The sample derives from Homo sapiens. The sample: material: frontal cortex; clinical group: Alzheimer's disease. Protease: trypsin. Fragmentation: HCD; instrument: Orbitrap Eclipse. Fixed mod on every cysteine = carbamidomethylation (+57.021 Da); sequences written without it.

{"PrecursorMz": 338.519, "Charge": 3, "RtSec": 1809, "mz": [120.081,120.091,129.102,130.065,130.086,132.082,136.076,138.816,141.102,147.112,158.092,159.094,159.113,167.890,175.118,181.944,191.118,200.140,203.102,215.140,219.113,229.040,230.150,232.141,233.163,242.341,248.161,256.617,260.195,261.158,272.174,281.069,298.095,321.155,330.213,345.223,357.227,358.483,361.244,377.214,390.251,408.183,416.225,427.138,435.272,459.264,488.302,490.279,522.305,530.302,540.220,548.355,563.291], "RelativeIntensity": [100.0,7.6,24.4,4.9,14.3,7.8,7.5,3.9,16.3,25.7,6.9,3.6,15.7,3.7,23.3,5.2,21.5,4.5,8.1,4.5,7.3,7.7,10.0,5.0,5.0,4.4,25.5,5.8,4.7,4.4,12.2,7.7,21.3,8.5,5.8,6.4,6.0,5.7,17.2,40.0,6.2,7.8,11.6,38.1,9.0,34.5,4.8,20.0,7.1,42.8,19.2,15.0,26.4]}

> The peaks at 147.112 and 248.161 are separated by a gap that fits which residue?
The observed gap, 101.049, agrees with the residue mass of threonine (T), 101.048.

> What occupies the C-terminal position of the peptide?
K (lysine).

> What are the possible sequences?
{"CHELIITK": 0.99}

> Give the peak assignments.
y1 = 147.112, y2 = 248.161, y3 = 361.244, b2 = 298.095, b3 = 427.138, b4 = 540.220, y1-H2O = 129.102, y1-NH3 = 130.086, y2-H2O = 230.150

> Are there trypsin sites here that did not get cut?
Zero.

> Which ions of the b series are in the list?
b2, b3 and b4.